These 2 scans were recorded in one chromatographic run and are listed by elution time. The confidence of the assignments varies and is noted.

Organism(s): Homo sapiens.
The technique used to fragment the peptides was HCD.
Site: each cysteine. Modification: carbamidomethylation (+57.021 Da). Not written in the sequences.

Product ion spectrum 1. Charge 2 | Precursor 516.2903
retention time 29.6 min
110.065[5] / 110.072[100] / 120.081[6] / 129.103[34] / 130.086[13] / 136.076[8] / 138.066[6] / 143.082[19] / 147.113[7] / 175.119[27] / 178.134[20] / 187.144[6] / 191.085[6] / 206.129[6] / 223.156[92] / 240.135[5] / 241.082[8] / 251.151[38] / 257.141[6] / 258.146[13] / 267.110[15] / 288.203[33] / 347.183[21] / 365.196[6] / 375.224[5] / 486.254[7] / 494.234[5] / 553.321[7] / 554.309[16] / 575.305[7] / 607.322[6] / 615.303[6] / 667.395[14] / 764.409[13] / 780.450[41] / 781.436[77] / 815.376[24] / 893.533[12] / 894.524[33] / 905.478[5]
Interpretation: HINIHQ[+0.9840]LR
Conf.: very high
Fragment ions:
* 175.119 = y1
* 288.203 = y2
* 554.309 = y4
* 667.395 = y5
* 781.436 = y6
* 894.524 = y7
* 251.151 = b2
* 365.196 = b3
* 764.409 = y6-NH3
* 347.183 = b3-H2O
* 223.156 = a2
* 267.110 = internal HQ[+0.9840]
* 110.072 = immonium H

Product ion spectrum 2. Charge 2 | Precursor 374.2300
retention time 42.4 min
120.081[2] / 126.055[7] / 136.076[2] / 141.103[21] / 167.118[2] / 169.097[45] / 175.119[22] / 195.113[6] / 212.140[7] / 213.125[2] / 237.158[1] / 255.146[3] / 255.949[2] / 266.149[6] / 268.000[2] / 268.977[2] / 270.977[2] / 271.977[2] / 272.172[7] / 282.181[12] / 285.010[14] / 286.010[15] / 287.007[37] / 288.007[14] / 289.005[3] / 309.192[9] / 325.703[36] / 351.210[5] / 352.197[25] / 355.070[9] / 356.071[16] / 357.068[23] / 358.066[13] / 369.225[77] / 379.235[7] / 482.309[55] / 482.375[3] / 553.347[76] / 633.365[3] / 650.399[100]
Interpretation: PPALPPR
Conf.: moderate
Next best: PPAIPPR - very low
Fragment ions (top candidate):
* 175.119 = y1
* 272.172 = y2
* 369.225 = y3
* 482.309 = y4
* 553.347 = y5
* 650.399 = y6
* 325.703 = y6++
* 195.113 = b2
* 266.149 = b3
* 379.235 = b4
* 255.146 = y2-NH3
* 352.197 = y3-NH3
* 167.118 = a2
* 141.103 = internal PA-CO
* 169.097 = internal PA
* 282.181 = internal PAL